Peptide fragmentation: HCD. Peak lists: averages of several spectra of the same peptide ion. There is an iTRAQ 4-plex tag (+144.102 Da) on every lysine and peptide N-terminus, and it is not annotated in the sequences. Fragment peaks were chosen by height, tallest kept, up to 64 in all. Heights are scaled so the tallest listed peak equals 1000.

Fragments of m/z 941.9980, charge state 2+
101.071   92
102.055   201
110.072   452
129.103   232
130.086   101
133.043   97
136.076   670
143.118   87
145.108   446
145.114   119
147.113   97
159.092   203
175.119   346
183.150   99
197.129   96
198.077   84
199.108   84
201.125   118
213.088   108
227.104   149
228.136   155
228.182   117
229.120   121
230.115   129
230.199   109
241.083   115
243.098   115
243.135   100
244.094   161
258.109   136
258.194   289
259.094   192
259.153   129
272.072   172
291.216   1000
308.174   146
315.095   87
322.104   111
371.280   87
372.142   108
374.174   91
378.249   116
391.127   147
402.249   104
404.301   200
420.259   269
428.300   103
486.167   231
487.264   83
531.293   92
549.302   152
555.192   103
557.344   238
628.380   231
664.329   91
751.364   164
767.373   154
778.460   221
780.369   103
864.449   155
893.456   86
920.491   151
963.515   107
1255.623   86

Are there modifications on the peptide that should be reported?
The answer is no.

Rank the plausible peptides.
LIGEAYEVLSDEEK
Chance of being right: 0.99

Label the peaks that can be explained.
102.055 (Imm-E), 136.076 (Imm-Y), 145.108 (intact tag), 230.199 (a1), 258.109 (GEA internal), 258.194 (b1), 291.216 (y1), 371.280 (b2), 402.249 (y2-H2O), 420.259 (y2), 428.300 (b3), 531.293 (y3-H2O), 549.302 (y3), 557.344 (b4), 628.380 (b5), 664.329 (y4), 751.364 (y5), 864.449 (y6), 920.491 (b7), 963.515 (y7), 1255.623 (y9)

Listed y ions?
y1, y2, y3, y4, y5, y6, y7 and y9.

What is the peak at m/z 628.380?
The signal at m/z 628.380 is annotated b5: the first 5 residues (LIGEA), charge 1+.

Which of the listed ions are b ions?
b1, b2, b3, b4, b5 and b7.